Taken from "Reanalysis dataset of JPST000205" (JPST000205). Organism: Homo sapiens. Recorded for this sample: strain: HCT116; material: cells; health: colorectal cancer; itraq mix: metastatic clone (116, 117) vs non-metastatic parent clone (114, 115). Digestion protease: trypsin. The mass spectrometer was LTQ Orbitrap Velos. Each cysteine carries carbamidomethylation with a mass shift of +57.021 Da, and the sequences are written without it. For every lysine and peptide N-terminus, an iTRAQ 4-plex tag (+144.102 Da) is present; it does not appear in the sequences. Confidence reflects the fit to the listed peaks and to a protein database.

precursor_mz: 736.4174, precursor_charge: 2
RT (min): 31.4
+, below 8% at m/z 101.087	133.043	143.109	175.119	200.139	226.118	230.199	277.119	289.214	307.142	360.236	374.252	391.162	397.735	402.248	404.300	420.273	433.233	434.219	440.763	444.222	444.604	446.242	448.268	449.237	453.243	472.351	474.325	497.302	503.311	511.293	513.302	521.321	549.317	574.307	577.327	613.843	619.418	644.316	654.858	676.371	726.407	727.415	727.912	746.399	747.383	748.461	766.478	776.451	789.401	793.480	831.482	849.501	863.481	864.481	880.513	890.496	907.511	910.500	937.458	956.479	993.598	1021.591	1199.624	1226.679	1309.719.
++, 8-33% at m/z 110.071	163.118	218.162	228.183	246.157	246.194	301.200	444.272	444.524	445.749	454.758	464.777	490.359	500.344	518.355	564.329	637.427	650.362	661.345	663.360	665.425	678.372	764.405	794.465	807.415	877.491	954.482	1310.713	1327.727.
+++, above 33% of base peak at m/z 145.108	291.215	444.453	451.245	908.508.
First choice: TKFENLCK
Posterior probability: 99%
Mods: only the fixed ones
Intensity explained: 62%
Bond coverage: 7 of 7
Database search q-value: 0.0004
Order not shown by the fragments: none
What each peak is:
291.215: y1
451.245: y2
145.108: whole tag
908.508: b5
678.372: y4
518.355: b2
218.162: a1
637.427: a3
564.329: y3
454.758: b5 2+
794.465: b4
807.415: y5
954.482: y6
665.425: b3
490.359: a2
500.344: b2-H2O
246.157: b1
661.345: y4-NH3
663.360: int KFEN
445.749: b5-H2O 2+
727.912: p-NH3 2+
434.219: y2-NH3
613.843: y7 2+
1021.591: b6
789.401: y5-H2O
890.496: b5-H2O
727.415: p-H2O 2+
420.273: int KF
776.451: b4-H2O
397.735: b4 2+
133.043: C(cam) immonium
391.162: int FEN
1226.679: y7
993.598: a6
880.513: a5
549.317: int KFE
433.233: y2-H2O
277.119: int FE
937.458: y6-NH3
446.242: b5-NH3 2+